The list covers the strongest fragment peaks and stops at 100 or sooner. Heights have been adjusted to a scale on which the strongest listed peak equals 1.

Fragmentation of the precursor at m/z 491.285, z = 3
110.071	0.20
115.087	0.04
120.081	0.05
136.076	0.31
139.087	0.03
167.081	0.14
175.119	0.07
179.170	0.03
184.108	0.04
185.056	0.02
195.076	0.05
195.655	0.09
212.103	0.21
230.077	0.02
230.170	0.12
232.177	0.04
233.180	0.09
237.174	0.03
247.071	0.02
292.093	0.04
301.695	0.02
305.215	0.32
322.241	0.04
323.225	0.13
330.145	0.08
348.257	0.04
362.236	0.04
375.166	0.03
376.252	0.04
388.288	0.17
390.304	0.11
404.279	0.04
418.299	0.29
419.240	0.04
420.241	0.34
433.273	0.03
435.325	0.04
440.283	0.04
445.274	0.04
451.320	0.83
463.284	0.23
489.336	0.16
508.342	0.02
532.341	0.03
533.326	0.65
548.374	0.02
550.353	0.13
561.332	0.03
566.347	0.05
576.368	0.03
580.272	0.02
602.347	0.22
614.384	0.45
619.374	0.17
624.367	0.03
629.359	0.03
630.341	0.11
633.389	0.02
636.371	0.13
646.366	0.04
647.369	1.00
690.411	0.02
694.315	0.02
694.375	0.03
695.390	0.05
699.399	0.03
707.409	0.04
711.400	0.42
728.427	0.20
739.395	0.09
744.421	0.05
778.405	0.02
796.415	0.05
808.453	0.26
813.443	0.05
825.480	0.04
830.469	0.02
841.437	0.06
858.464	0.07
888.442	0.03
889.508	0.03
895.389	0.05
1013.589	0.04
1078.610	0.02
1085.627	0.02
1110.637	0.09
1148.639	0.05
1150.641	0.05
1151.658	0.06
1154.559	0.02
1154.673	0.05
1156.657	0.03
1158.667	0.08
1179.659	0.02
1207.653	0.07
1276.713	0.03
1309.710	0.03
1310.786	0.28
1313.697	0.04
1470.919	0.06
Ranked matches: {"(tmtpro)-IDNPNYK(tmtpro)": "99%"}
Intensity explained: 54%
Backbone bonds with an ion: 6 of 6
Species: Rattus norvegicus
Order not shown by the fragments: none
Matched peaks: Imm-Y at 136.08 | int(NP-CO) at 184.11 | int(NP) at 212.10 | int(DN) at 230.08 | whole tag at 305.22 | int(PNY) at 375.17 | a1 at 390.30 | b1 at 418.30 | y1 at 451.32 | b2 at 533.33 | y2 at 614.38 | a3 at 619.37 | b3-H2O at 629.36 | b3-NH3 at 630.34 | b3 at 647.37 | y3-NH3 at 711.40 | y3 at 728.43 | b4 at 744.42 | y4-NH3 at 808.45 | y4 at 825.48 | a5 at 830.47 | b5-NH3 at 841.44 | b5 at 858.46

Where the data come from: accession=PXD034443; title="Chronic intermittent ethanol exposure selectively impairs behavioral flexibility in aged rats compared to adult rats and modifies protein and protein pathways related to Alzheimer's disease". organism=Rattus norvegicus. The sample: material: hippocampus; time: aged (70 weeks old at start); tmt mix: ethanol gavage and water gavage rats; fraction: 4. Digest: trypsin. Measured on Q Exactive HF.